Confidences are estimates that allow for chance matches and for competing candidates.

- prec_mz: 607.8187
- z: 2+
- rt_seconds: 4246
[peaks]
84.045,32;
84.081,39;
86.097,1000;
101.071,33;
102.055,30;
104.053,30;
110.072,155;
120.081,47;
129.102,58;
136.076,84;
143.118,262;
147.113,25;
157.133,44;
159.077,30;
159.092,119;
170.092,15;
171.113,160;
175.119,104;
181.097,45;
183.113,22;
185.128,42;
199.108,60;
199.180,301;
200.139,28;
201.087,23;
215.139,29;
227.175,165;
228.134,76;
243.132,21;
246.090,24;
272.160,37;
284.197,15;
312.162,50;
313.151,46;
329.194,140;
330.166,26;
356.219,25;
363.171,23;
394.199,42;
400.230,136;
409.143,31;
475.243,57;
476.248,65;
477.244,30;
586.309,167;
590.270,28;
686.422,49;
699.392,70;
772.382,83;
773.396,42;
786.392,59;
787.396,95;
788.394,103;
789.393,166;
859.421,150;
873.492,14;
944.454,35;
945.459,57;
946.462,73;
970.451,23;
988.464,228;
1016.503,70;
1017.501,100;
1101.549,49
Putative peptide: ILESWWAPGR
Conf.: confident
Modified residues: none; Chemical formula: C58H83N15O14; Calculated monoisotopic mass: 1213.6244 Da; Error: -1.3 ppm; Share of listed intensity explained: 52%; Bond coverage: 8 of 9; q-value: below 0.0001; From protein: Yip1 domain-containing protein (Pden_3968, A1B940); Position in protein: 10-19; Neutral mass: 1213.623 Da
Fragment ions: 175.119 y1; 329.194 y3; 400.230 y4; 586.309 y5; 772.382 y6; 859.421 y7; 988.464 y8; 1101.549 y9; 227.175 b2; 356.219 b3; 970.451 y8-H2O; 199.180 a2; 215.139 LE-CO internal; 243.132 LE internal; 330.166 LES internal; 84.045 imm. E-H2O; 86.097 imm. L/I; 102.055 imm. E; 159.092 imm. W

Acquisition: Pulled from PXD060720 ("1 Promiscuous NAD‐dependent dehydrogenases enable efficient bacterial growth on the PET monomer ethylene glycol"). Taxon: Paracoccus denitrificans SD1. Experimental condition: material: cells. Digest: trypsin. Precursors were fragmented using HCD; instrument: Orbitrap Exploris 480.